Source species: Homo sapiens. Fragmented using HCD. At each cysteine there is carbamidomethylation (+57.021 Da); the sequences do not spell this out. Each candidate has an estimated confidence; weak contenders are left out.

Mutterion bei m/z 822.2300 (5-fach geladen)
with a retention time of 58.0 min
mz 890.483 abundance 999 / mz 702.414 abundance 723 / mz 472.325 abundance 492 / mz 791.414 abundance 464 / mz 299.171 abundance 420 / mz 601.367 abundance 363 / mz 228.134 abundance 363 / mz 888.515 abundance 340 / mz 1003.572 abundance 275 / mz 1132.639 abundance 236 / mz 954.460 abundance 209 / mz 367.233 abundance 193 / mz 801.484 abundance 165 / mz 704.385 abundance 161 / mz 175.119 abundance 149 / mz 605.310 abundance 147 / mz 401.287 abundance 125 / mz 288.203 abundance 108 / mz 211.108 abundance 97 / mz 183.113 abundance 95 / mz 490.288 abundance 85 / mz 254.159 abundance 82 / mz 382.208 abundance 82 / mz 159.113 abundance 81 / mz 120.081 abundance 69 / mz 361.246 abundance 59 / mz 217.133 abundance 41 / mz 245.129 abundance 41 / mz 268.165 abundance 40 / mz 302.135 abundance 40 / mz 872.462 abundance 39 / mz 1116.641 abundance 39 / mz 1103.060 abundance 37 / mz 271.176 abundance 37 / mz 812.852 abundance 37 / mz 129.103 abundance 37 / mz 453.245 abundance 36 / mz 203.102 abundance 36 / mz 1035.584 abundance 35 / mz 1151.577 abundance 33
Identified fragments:
| m/z | ion |
|---|---|
| 175.119 | y1 +R |
| 288.203 | y2 +I |
| 401.287 | y3 +L |
| 472.325 | y4 +A |
| 601.367 | y5 +E |
| 702.414 | y6 +T |
| 801.484 | y7 +V |
| 888.515 | y8 +S |
| 1035.584 | y9 +F |
| 1132.639 | y10 +P |
| 271.176 | y2-NH3 |
| 217.133 | internal PF-CO |
| 245.129 | internal PF |
| 254.159 | internal PR |
| 302.135 | internal TEA |
| 120.081 | immonium F |
Peptide: IRIPRTVGQEKKGYFEDRRPSAN(deam)CDPFSVTEALIR
P(correct): 35%
Other possibilities: IRIPRTVGQ(deam)EKKGYFEDRRPSANCDPFSVTEALIR (prob. 30%); IRIPRTVGQEKKGYFEDRRPSANCDPFSVTEALIR at M+1 (prob. 20%)
Protein: Glutamine synthetase (GLUL, P15104)
Protein's organism: Homo sapiens